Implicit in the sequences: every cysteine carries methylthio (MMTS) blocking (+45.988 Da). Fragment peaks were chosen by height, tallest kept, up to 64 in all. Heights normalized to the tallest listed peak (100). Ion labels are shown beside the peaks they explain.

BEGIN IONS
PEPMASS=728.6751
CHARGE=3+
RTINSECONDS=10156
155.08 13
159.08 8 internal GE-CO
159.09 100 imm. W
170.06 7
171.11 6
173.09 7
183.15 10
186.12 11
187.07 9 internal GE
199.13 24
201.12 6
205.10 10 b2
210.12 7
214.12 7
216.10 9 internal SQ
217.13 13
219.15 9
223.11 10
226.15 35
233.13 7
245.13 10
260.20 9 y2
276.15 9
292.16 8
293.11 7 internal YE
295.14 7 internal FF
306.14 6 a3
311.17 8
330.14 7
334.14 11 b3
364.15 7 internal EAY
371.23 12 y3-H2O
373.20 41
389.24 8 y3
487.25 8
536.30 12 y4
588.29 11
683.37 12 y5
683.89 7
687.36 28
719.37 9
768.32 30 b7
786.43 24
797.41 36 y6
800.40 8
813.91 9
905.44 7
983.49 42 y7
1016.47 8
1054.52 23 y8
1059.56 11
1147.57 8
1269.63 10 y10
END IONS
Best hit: FGEAYEAFSQAWNFFELK (confidence 99%)
Elemental formula: C106H138N22O29
Monoisotopic mass: 2183.0000 Da
Error: +1.6 ppm
Protein's organism: Saccharomyces cerevisiae
Measured neutral mass: 2183.003 Da

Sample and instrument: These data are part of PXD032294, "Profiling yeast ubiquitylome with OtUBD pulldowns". The sample under study is from Saccharomyces cerevisiae. Conditions of this sample: material: whole cell lysate, affinity pulldown eluate; medium: YPD; time: mid-exponential phase. Enzyme: trypsin. Instrument: Q Exactive.